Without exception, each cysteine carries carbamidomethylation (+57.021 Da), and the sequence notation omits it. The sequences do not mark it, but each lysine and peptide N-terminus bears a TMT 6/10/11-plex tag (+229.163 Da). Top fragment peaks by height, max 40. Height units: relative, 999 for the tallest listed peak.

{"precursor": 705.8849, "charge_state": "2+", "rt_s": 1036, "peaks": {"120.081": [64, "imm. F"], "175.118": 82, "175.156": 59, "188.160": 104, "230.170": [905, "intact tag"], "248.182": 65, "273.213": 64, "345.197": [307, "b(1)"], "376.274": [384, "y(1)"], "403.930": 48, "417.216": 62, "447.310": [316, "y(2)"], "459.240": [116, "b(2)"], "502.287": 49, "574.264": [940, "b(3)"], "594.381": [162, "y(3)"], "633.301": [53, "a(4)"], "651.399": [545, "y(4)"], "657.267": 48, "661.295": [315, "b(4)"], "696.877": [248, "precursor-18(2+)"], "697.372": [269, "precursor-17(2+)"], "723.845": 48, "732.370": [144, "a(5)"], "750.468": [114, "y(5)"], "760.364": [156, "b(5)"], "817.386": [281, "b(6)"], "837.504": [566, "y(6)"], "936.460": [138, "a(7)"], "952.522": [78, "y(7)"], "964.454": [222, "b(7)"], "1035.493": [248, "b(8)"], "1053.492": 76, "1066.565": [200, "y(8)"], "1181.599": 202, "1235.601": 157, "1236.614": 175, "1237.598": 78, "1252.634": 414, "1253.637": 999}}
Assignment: DNDSVGFAK
Reliability: very high, 99%
Elemental formula: C56[13C]8H101N13[15N]2O20
Mass error: -0.3 ppm
Share of listed intensity explained: 71%
Bonds covered: 8 of 8
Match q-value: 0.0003
Protein: Cathepsin D (CTSD, Q05744)
Position in protein: 388-396
Residues whose order the peaks leave open: none

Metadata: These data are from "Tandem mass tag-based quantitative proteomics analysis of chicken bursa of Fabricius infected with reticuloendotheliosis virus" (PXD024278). The biological source of the sample is Gallus gallus. The study examines how reticuloendotheliosis virus infection changes the proteome of the chicken bursa of Fabricius over time. Uninfected control chickens were compared with chickens 7, 14, 21 and 28 days after intraperitoneal infection, three chickens per group, using TMT labelling with all groups pooled in each multiplexed set. Recorded for this sample: strain: specific-pathogen-free chicken; material: bursa of Fabricius; fraction: 5. The digesting enzyme was trypsin. MS2 spectra: HCD, acquired on Q Exactive Plus.